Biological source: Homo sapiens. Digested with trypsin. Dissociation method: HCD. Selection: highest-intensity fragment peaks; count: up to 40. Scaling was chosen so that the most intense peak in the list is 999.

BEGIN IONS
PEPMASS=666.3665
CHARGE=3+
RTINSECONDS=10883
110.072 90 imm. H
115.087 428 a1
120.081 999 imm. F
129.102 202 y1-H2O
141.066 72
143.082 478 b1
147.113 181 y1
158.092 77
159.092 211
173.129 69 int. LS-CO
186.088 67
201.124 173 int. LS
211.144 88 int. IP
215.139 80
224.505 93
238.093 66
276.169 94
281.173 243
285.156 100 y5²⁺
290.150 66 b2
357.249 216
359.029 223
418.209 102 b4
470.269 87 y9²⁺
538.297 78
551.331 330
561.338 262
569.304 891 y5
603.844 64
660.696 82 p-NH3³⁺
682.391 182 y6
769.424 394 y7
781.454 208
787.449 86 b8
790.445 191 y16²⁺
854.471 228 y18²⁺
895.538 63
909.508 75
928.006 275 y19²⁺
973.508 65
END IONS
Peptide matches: {"[+43.0058]-VFGALKGAVDGGLSIPHSTK": "90%"}
Elemental formula: C89H145N25O27; Matched intensity: 68%; Bond coverage: 9 of 19; Protein match: Large ribosomal subunit protein uL18 (RPL5, P46777); Position in protein: 159-178; Stretches of unproven order: G3-A4, L5-A8, V9-G11, G12-L13, P16-T19